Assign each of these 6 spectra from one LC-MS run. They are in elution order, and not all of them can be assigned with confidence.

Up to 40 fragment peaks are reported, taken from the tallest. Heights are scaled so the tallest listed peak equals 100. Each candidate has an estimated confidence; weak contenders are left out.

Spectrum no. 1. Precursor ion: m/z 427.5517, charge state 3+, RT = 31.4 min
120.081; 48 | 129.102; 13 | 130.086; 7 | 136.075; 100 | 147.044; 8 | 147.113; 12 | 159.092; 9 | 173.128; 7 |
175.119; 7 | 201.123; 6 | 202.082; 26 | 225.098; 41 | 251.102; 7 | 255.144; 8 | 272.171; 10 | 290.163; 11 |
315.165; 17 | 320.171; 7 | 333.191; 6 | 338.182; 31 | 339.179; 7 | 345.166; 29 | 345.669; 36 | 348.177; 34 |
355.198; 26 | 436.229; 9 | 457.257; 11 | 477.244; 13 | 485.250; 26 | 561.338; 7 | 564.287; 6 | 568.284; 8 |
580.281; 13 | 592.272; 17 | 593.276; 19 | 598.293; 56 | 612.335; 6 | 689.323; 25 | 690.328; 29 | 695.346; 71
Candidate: HSIFTPET(-h2o)NPR [0.65]; HSIFTPE(-h2o)TNPR [0.25]
Same sequence; the site is what is uncertain.
Measured neutral mass: 1279.633 Da
Fragment annotation (first sequence):
120.081; 48 [Imm-F] | 129.102; 13 [?] | 130.086; 7 [?] | 136.075; 100 [?] | 147.044; 8 [?] | 147.113; 12 [?] | 159.092; 9 [?] | 173.128; 7 [int SI-CO] |
175.119; 7 [y1] | 201.123; 6 [int SI] | 202.082; 26 [?] | 225.098; 41 [b2] | 251.102; 7 [?] | 255.144; 8 [y2-NH3] | 272.171; 10 [y2] | 290.163; 11 [?] |
315.165; 17 [?] | 320.171; 7 [b3-H2O] | 333.191; 6 [?] | 338.182; 31 [b3] | 339.179; 7 [?] | 345.166; 29 [?] | 345.669; 36 [?] | 348.177; 34 [y6^2] |
355.198; 26 [?] | 436.229; 9 [?] | 457.257; 11 [a4] | 477.244; 13 [?] | 485.250; 26 [b4] | 561.338; 7 [?] | 564.287; 6 [?] | 568.284; 8 [b5-H2O] |
580.281; 13 [y5-H2O] | 592.272; 17 [?] | 593.276; 19 [?] | 598.293; 56 [y5] | 612.335; 6 [?] | 689.323; 25 [?] | 690.328; 29 [?] | 695.346; 71 [y6]

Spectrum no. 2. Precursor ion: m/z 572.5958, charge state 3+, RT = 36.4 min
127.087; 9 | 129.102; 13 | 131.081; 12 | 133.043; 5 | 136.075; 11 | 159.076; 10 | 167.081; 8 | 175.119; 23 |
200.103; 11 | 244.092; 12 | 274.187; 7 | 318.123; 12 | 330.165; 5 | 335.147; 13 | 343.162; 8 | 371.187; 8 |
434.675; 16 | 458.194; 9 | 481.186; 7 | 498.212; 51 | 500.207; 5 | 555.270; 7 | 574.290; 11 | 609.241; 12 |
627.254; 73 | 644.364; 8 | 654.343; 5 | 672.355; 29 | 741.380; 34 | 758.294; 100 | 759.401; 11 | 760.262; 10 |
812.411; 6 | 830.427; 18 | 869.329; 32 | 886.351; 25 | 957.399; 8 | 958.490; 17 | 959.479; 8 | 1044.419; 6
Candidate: KLESDVSAQMEYC(cam)R [0.99]
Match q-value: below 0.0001 | Measured neutral mass: 1714.766 Da | Peptide ends: one end was not made by the enzyme | Order taken from the database: K1-V6
Fragment annotation:
127.087; 9 [?] | 129.102; 13 [?] | 131.081; 12 [int SA-CO] | 133.043; 5 [Imm-C(cam)] | 136.075; 11 [Imm-Y] | 159.076; 10 [int SA] | 167.081; 8 [?] | 175.119; 23 [y1] |
200.103; 11 [int AQ] | 244.092; 12 [?] | 274.187; 7 [?] | 318.123; 12 [y2-NH3] | 330.165; 5 [int LES] | 335.147; 13 [y2] | 343.162; 8 [?] | 371.187; 8 [b7-H2O^2] |
434.675; 16 [y6-H2O^2] | 458.194; 9 [?] | 481.186; 7 [y3-NH3] | 498.212; 51 [y3] | 500.207; 5 [?] | 555.270; 7 [b5-H2O] | 574.290; 11 [?] | 609.241; 12 [y4-H2O] |
627.254; 73 [y4] | 644.364; 8 [a6] | 654.343; 5 [b6-H2O] | 672.355; 29 [b6] | 741.380; 34 [b7-H2O] | 758.294; 100 [y5] | 759.401; 11 [?] | 760.262; 10 [?] |
812.411; 6 [b8-H2O] | 830.427; 18 [b8] | 869.329; 32 [y6-NH3] | 886.351; 25 [y6] | 957.399; 8 [y7] | 958.490; 17 [b9] | 959.479; 8 [?] | 1044.419; 6 [y8]

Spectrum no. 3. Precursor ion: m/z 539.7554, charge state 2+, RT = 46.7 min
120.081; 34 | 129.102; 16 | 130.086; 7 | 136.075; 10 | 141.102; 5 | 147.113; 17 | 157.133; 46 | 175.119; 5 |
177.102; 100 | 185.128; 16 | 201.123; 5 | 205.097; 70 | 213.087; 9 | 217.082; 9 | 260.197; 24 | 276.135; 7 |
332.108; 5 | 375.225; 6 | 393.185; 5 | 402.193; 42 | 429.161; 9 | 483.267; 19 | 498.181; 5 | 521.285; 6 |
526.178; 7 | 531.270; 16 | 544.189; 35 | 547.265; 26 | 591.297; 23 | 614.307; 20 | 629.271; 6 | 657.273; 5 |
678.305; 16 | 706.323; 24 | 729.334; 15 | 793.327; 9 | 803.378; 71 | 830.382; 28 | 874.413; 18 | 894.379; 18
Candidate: GFAPDTDDLK [0.99]
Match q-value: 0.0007 | Measured neutral mass: 1077.496 Da | Peptide ends: one end was not made by the enzyme | Order taken from the database: G1-F2, T6-D7
Fragment annotation:
120.081; 34 [Imm-F] | 129.102; 16 [y1-H2O] | 130.086; 7 [y1-NH3] | 136.075; 10 [?] | 141.102; 5 [?] | 147.113; 17 [y1] | 157.133; 46 [?] | 175.119; 5 [?] |
177.102; 100 [a2] | 185.128; 16 [?] | 201.123; 5 [?] | 205.097; 70 [b2] | 213.087; 9 [int PD] | 217.082; 9 [int DT] | 260.197; 24 [y2] | 276.135; 7 [b3] |
332.108; 5 [int DTD] | 375.225; 6 [y3] | 393.185; 5 [y7-H2O^2] | 402.193; 42 [y7^2] | 429.161; 9 [int PDTD] | 483.267; 19 [?] | 498.181; 5 [?] | 521.285; 6 [?] |
526.178; 7 [?] | 531.270; 16 [?] | 544.189; 35 [int PDTDD] | 547.265; 26 [?] | 591.297; 23 [y5] | 614.307; 20 [?] | 629.271; 6 [?] | 657.273; 5 [int PDTDDL] |
678.305; 16 [?] | 706.323; 24 [y6] | 729.334; 15 [?] | 793.327; 9 [?] | 803.378; 71 [y7] | 830.382; 28 [?] | 874.413; 18 [y8] | 894.379; 18 [?]

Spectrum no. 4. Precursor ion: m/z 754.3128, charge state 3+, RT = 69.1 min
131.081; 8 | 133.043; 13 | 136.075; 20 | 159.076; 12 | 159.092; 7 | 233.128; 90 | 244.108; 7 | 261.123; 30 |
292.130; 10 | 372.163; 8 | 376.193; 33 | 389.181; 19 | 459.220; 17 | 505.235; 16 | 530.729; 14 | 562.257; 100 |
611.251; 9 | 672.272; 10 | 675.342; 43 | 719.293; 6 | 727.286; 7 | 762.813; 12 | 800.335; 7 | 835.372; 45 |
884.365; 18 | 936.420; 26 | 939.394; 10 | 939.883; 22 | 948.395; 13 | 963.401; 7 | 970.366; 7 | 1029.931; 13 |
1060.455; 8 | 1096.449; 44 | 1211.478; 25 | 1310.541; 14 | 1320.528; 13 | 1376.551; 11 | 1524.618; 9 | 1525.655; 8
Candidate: SAASPAVGTVGMDM(ox)DEDDDFSK [0.30]; SAASPAVGTVGM(ox)DMDEDDDFSK [0.20]; something unlisted [0.50]
Same sequence; the site is what is uncertain.
Measured neutral mass: 2259.917 Da
Fragment annotation (first sequence):
131.081; 8 [a2] | 133.043; 13 [?] | 136.075; 20 [?] | 159.076; 12 [b2] | 159.092; 7 [?] | 233.128; 90 [?] | 244.108; 7 [?] | 261.123; 30 [?] |
292.130; 10 [?] | 372.163; 8 [?] | 376.193; 33 [?] | 389.181; 19 [?] | 459.220; 17 [?] | 505.235; 16 [?] | 530.729; 14 [?] | 562.257; 100 [?] |
611.251; 9 [?] | 672.272; 10 [?] | 675.342; 43 [?] | 719.293; 6 [?] | 727.286; 7 [?] | 762.813; 12 [?] | 800.335; 7 [?] | 835.372; 45 [?] |
884.365; 18 [?] | 936.420; 26 [?] | 939.394; 10 [?] | 939.883; 22 [?] | 948.395; 13 [?] | 963.401; 7 [?] | 970.366; 7 [y8] | 1029.931; 13 [?] |
1060.455; 8 [?] | 1096.449; 44 [?] | 1211.478; 25 [?] | 1310.541; 14 [?] | 1320.528; 13 [?] | 1376.551; 11 [?] | 1524.618; 9 [?] | 1525.655; 8 [?]

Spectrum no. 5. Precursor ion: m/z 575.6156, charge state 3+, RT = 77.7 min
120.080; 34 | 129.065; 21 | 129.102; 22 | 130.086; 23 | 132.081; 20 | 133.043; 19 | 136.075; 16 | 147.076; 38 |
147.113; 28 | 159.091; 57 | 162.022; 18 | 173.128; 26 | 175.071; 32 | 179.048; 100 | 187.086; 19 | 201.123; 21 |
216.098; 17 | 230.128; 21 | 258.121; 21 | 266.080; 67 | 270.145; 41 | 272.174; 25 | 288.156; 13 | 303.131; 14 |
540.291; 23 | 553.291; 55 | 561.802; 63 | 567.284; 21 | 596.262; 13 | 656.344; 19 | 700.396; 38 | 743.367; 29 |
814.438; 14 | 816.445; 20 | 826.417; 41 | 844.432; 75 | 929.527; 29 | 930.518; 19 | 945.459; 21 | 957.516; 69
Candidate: GMTRPLSTLISSSQSC(cam) [0.90]
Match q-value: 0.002 | Measured neutral mass: 1723.825 Da | Peptide ends: one end was not made by the enzyme | Order taken from the database: G1-T8, I10-Q14
Fragment annotation:
120.080; 34 [?] | 129.065; 21 [?] | 129.102; 22 [?] | 130.086; 23 [?] | 132.081; 20 [?] | 133.043; 19 [Imm-C(cam)] | 136.075; 16 [?] | 147.076; 38 [?] |
147.113; 28 [?] | 159.091; 57 [?] | 162.022; 18 [?] | 173.128; 26 [?] | 175.071; 32 [?] | 179.048; 100 [y1] | 187.086; 19 [?] | 201.123; 21 [?] |
216.098; 17 [?] | 230.128; 21 [?] | 258.121; 21 [?] | 266.080; 67 [y2] | 270.145; 41 [int ISS-H2O] | 272.174; 25 [?] | 288.156; 13 [int ISS] | 303.131; 14 [int SSQ] |
540.291; 23 [?] | 553.291; 55 [?] | 561.802; 63 [?] | 567.284; 21 [?] | 596.262; 13 [?] | 656.344; 19 [?] | 700.396; 38 [?] | 743.367; 29 [?] |
814.438; 14 [?] | 816.445; 20 [?] | 826.417; 41 [b8-H2O] | 844.432; 75 [b8] | 929.527; 29 [a9] | 930.518; 19 [?] | 945.459; 21 [?] | 957.516; 69 [b9]

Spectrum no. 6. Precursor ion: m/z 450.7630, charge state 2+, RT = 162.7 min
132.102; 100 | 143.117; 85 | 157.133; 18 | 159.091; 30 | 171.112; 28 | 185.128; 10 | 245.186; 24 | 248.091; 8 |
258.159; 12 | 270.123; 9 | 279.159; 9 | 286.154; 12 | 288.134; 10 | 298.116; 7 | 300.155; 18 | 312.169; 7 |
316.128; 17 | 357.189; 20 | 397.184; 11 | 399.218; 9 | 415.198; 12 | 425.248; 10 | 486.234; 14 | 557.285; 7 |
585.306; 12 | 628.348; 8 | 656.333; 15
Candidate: GLEWIGII [0.95]
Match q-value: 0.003 | Measured neutral mass: 899.511 Da | Peptide ends: one end was not made by the enzyme | Order taken from the database: G1-L2, I5-G6
Fragment annotation:
132.102; 100 [y1] | 143.117; 85 [a2] | 157.133; 18 [?] | 159.091; 30 [Imm-W] | 171.112; 28 [b2] | 185.128; 10 [?] | 245.186; 24 [y2] | 248.091; 8 [?] |
258.159; 12 [?] | 270.123; 9 [?] | 279.159; 9 [?] | 286.154; 12 [?] | 288.134; 10 [int EW-CO] | 298.116; 7 [int EW-H2O] | 300.155; 18 [b3] | 312.169; 7 [?] |
316.128; 17 [int EW] | 357.189; 20 [int WIG] | 397.184; 11 [?] | 399.218; 9 [?] | 415.198; 12 [?] | 425.248; 10 [?] | 486.234; 14 [b4] | 557.285; 7 [?] |
585.306; 12 [?] | 628.348; 8 [a6] | 656.333; 15 [b6]

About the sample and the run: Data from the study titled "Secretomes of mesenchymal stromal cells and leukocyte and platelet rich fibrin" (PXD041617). Origin (species): Homo sapiens. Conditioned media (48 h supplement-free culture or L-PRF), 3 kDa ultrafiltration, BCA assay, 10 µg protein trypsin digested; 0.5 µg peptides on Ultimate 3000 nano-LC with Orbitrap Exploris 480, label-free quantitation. The sample: material: L-PRF conditioned medium; extract: conditioned medium, 3 kDa ultrafiltration. The peptides result from digestion with trypsin. Ion dissociation was performed by HCD.